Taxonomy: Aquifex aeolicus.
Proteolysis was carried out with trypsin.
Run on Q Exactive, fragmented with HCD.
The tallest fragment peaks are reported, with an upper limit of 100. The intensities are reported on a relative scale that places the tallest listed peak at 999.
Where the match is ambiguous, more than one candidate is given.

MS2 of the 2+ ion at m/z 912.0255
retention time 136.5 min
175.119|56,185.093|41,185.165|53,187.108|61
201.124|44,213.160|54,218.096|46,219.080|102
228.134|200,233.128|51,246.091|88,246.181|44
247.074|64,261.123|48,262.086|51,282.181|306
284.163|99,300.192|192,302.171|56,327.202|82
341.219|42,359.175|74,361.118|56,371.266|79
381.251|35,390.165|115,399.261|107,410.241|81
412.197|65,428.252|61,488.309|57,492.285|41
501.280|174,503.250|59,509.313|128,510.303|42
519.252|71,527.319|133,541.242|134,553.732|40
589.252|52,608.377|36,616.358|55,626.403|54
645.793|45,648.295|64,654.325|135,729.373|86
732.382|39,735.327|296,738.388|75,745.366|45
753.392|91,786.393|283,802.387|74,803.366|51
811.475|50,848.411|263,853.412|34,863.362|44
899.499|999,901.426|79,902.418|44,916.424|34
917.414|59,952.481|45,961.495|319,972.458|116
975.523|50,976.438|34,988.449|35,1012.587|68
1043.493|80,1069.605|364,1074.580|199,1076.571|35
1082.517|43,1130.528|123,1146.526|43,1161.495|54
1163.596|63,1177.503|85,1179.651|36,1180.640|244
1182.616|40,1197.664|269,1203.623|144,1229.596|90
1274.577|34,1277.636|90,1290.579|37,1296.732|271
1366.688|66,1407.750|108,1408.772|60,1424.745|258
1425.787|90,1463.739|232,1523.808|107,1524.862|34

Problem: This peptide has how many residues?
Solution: The peptide is 16 residues long.

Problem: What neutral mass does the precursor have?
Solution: 1822.036 Da [(m/z − 1.00728) × 2].

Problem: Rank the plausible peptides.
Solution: VSIVQVQGIPWQEIVK
Est. probability: 99%

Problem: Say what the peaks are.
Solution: b2 = 187.11, y2 = 246.18, b3-18 = 282.18, b3 = 300.19, internal-VQV = 327.20, internal-IVQ = 341.22, a4 = 371.27, b4-18 = 381.25, b4 = 399.26, internal-PWQ = 412.20, internal-SIVQ = 428.25, y4 = 488.31, b5-18 = 509.31, b5 = 527.32, internal-PWQE = 541.24, b6-18 = 608.38, internal-PWQEI = 654.33, internal-PWQEIV = 753.39, b8 = 811.48, y7 = 899.50, y8 = 1012.59, y9 = 1069.61, y10-18 = 1179.65, y10-17 = 1180.64, y10 = 1197.66, y11 = 1296.73

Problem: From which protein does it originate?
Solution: UspA domain-containing protein (aq_1024, O67136), residues 95 to 110.

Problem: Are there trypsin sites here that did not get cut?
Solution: Missed cleavages: none.

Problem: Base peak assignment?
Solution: Ion: y7. m/z: 899.499. Corresponds to the last 7 residues (PWQEIVK), charge 1+.